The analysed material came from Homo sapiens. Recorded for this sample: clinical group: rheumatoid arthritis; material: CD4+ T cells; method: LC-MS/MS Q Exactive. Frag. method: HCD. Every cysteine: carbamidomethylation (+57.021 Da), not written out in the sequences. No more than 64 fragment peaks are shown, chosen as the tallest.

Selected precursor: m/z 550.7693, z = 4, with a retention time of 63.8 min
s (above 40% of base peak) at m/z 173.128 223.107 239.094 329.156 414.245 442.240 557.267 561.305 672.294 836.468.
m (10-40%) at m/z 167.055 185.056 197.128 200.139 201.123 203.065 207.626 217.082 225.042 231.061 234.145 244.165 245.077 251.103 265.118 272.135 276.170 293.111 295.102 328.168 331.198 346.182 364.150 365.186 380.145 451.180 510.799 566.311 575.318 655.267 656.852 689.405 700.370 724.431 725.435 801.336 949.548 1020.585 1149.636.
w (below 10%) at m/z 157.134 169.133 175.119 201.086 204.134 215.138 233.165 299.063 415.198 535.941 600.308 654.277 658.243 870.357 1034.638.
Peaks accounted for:
234.15 y2 +SK
365.19 y3 +M
561.31 y5 +PV
689.41 y6 +K
836.47 y7 +F
949.55 y8 +I
1020.59 y9 +A
510.80 y9 2+
1149.64 y10 +E
575.32 y10 2+
656.85 y11 2+ +Y
700.37 y12 2+ +S
272.14 b2 +RD
329.16 b3 +G
442.24 b4 +I
557.27 b5 +D
672.29 b6 +D
801.34 b7 +E
566.31 y10-H2O 2+
654.28 b6-H2O
655.27 b6-NH3
870.36 b8-H2O
414.25 a4
169.13 internal-PV-CO
197.13 internal-PV
201.09 internal-EA
203.07 internal-DD-CO
217.08 internal-ES
223.11 internal-SY-CO
231.06 internal-DD
245.08 internal-DE
251.10 internal-SY
265.12 internal-YE-CO
276.17 internal-FK
293.11 internal-YE
328.17 internal-PVM
364.15 internal-YEA
380.15 internal-ESY
415.20 internal-PVMS
451.18 internal-SYEA
Leading candidate: RDGIDDESYEAIFKPVMSK
Confidence: firm, 99%
Formula: C96H150N24O33S | Monoisotopic mass: 2199.0518 Da | Mass error: -1.7 ppm | Bonds covered: 15 of 18 | From protein: Histone deacetylase 1 (HDAC1, Q13547) | Protein positions: 229-247 | Protein's organism: Homo sapiens | Precursor neutral mass: 2199.048 Da